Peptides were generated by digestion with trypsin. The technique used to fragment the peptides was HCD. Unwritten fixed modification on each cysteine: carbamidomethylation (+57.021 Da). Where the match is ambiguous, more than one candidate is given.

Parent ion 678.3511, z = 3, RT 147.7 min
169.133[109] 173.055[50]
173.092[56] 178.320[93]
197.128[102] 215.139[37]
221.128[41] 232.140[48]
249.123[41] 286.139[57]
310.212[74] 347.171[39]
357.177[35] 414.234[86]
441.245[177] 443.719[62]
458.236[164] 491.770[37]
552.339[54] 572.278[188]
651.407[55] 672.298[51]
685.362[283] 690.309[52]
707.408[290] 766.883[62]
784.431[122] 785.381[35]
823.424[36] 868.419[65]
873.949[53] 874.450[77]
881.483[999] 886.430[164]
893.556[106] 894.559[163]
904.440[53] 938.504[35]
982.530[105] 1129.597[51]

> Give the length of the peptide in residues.
A total of 18 residues.

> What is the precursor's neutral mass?
2032.031 Da = 3 × (m/z − 1.00728).

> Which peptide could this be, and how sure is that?
#1 QAFLDDLTFTPVINPEGR - 0.99

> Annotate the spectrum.
169.133 internal-PV-CO, 197.128 internal-PV, 215.139 internal-LT, 221.128 internal-TF-CO, 232.140 y2, 249.123 internal-TF, 310.212 internal-PVI, 347.171 b3, 441.245 y8^2, 458.236 y4, 491.770 y9^2, 572.278 y5, 672.298 b6-H2O, 685.362 y6, 690.309 b6, 784.431 y7, 785.381 b7-H2O, 881.483 y8, 886.430 b8-H2O, 904.440 b8, 982.530 y9, 1129.597 y10

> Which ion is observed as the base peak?
The peak at m/z 881.483 is assigned to y8, which represents the last 8 residues (PVINPEGR), charge 1+.

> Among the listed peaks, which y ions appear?
y2, y4, y5, y6, y7, y8, y9 and y10.

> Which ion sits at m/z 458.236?
The peak at m/z 458.236 is y4: the last 4 residues (PEGR), charge 1+.

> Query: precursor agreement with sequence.
Compared with the calculated m/z (678.3495), the error amounts to +2.4 ppm.